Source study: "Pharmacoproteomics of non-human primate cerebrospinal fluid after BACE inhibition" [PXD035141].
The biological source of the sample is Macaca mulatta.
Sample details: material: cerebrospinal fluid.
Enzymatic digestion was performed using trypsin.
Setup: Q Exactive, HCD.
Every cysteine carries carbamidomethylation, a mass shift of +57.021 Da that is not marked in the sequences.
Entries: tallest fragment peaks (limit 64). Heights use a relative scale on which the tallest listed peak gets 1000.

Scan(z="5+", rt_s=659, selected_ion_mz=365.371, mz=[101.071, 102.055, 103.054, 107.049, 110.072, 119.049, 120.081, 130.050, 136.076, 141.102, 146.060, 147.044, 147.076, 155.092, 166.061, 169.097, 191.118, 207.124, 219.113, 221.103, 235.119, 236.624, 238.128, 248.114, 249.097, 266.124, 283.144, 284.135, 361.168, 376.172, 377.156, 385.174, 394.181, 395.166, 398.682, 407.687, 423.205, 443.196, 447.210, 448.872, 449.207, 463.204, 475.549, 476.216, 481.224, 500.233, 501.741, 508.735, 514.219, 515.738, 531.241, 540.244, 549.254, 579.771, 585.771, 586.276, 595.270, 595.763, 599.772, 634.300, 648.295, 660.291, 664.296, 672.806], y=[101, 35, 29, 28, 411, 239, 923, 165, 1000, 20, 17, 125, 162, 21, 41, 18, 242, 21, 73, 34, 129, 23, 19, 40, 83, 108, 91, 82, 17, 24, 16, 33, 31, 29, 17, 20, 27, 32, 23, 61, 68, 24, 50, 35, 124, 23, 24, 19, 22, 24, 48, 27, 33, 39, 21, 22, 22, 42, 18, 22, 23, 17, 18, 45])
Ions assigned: no ion series assigned
Best match: none found
Precursor neutral mass: 1821.819 Da